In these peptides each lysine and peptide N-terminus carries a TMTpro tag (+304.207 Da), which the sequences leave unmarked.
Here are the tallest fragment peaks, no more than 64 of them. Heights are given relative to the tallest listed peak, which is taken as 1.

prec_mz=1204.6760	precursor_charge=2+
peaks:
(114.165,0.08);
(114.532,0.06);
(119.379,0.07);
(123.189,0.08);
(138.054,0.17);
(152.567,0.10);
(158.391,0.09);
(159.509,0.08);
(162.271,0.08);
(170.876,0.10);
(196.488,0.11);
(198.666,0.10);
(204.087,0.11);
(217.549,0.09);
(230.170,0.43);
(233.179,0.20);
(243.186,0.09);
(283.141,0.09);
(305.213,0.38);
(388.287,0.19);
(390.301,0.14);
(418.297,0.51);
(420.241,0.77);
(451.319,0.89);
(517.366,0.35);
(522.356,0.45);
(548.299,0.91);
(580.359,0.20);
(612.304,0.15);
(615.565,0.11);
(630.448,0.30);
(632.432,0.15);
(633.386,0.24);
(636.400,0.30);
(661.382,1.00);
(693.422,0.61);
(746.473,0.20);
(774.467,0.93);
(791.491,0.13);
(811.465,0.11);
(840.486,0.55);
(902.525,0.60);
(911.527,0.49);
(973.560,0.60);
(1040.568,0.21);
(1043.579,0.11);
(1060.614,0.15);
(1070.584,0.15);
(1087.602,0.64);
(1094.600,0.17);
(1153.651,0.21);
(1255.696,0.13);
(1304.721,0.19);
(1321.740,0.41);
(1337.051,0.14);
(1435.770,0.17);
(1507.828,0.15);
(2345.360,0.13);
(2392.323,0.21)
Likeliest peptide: DQIIQANPALEAFGNAK, 0.99
Modified residues: only the fixed ones
Chemical formula: C95[13C]14H176N24[15N]4O32
Theoretical neutral mass: 2407.3357 Da
Backbone bonds with an ion: 15 of 16
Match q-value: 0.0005
Precursor neutral mass: 2407.337 Da
Residues whose order the peaks leave open: P8-A9
Annotation:
int ANP: 283.141
whole tag: 305.213
b1: 420.241
y1: 451.319
y2: 522.356
b2: 548.299
a3: 633.386
y3: 636.400
b3: 661.382
y4: 693.422
a4: 746.473
b4: 774.467
y5: 840.486
b5: 902.525
y6: 911.527
b6: 973.560
y7: 1040.568
b7-17: 1070.584
b7: 1087.602
y8: 1153.651
b9: 1255.696
y10-17: 1304.721
y10: 1321.740

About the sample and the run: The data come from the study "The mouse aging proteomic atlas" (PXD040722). Material from Mus musculus was analysed. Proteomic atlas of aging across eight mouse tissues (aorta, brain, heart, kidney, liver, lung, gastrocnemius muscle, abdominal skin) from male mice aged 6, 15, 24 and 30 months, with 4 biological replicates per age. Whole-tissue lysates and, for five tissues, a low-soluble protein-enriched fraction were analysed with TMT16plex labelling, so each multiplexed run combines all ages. Sample details: strain: C57BL/6J; genotype: wild type; mixed in run: ages 6, 15, 24 and 30 months. The sample was digested using trypsin. The spectra were recorded on Orbitrap Fusion Lumos.